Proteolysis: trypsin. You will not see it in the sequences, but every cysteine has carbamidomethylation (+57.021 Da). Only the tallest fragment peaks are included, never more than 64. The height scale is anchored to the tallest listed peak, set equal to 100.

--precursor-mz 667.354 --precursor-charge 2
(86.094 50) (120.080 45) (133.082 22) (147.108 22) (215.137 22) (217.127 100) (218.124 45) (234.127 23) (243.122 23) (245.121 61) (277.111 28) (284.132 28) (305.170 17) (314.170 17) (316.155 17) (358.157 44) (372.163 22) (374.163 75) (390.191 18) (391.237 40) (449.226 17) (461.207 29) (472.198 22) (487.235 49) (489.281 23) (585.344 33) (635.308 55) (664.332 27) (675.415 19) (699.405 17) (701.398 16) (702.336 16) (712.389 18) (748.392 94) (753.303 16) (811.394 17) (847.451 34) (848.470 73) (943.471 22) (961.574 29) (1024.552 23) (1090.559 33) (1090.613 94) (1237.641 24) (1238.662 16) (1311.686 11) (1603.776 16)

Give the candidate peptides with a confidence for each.
PFELVLEDMLK (prob. 99%)

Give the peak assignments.
y1+ +K = 147.108; y3+ +ML = 391.237; y5+ +ED = 635.308; y6+ +L = 748.392; y7+ +V = 847.451; b2+ +PF = 245.121; b3+ +E = 374.163; b4+ +L = 487.235; b6+ +VL = 699.405; b8+ +ED = 943.471; a2+ = 217.127; int(LED) = 358.157; imm L/I = 86.094; imm F = 120.080

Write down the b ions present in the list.
b2, b3, b4, b6 and b8.

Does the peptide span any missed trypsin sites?
No, none.